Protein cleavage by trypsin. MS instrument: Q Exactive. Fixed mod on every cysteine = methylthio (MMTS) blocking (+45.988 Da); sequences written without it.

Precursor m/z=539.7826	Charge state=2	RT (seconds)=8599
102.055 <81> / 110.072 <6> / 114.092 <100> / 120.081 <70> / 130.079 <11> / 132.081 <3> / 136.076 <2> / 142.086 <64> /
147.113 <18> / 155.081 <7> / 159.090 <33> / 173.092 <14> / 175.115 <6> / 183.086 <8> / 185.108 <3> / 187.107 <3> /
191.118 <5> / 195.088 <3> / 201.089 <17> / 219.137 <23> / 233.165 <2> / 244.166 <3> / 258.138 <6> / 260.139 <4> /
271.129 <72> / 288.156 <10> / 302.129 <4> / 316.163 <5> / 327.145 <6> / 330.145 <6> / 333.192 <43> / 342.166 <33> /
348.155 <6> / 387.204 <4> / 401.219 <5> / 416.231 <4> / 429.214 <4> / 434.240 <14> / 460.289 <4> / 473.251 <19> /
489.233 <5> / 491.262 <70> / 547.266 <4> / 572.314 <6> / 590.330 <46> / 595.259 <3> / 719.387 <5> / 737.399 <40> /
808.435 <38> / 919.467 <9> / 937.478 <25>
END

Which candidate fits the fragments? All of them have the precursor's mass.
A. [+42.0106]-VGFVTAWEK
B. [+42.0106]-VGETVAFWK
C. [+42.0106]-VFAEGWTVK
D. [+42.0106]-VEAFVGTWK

D - [+42.0106]-VEAFVGTWK.

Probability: 99%
What each peak is: 147.113 is y1 | 333.192 is y2 | 434.240 is y3 | 491.262 is y4 | 590.330 is y5 | 737.399 is y6 | 808.435 is y7 | 937.478 is y8 | 142.086 is b1 | 271.129 is b2 | 342.166 is b3 | 489.233 is b4 | 316.163 is y2-NH3 | 416.231 is y3-H2O | 473.251 is y4-H2O | 572.314 is y5-H2O | 719.387 is y6-H2O | 919.467 is y8-H2O | 114.092 is a1 | 173.092 is int. EA-CO | 201.089 is int. EA | 330.145 is int. EAF-H2O | 348.155 is int. EAF | 102.055 is imm(E) | 120.081 is imm(F) | 159.090 is imm(W)